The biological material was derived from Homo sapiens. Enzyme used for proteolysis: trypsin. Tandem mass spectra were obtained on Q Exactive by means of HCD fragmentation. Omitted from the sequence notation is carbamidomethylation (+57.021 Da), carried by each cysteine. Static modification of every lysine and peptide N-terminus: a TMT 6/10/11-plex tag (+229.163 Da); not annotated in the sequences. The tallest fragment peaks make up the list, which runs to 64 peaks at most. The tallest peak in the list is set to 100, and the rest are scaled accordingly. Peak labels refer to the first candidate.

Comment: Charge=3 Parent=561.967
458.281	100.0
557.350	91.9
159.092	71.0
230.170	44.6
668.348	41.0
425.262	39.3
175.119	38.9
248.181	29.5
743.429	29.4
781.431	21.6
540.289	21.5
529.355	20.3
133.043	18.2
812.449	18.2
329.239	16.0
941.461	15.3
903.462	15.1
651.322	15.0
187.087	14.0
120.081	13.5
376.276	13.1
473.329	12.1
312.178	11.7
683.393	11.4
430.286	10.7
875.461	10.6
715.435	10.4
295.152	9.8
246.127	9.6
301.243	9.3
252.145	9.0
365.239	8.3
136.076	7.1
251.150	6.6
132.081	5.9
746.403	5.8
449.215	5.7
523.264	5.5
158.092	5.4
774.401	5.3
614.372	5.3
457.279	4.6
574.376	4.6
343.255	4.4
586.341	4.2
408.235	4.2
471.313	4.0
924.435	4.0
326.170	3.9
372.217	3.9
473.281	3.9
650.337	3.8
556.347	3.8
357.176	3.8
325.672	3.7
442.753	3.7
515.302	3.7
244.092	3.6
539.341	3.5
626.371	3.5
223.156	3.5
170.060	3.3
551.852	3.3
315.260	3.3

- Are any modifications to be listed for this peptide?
  No, there is none to report.

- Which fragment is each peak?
  175.119 is y1+ +R, 312.178 is y2+ +H, 425.262 is y3+ +L, 540.289 is y4+ +D, 668.348 is y5+ +Q, 781.431 is y6+ +I, 941.461 is y7+ +C, 329.239 is b1+ +V, 458.281 is b2+ +E, 557.350 is b3+ +V, 743.429 is b4+ +W, 903.462 is b5+ +C, 158.092 is y1-NH3+, 295.152 is y2-NH3+, 408.235 is y3-NH3+, 523.264 is y4-NH3+, 650.337 is y5-H2O+, 651.322 is y5-NH3+, 325.672 is y5-H2O++, 924.435 is y7-NH3+, 539.341 is b3-H2O+, 301.243 is a1+, 430.286 is a2+, 529.355 is a3+, 715.435 is a4+, 875.461 is a5+, 223.156 is int(LH-CO), 244.092 is int(QD), 251.150 is int(LH), 357.176 is int(IQD), 133.043 is Imm-C(cam), 159.092 is Imm-W, 230.170 is intact tag

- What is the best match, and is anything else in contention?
    VEVWCIQDLHR: 0.99

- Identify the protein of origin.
  Villin-like protein (VILL, O15195), residues 393 to 403.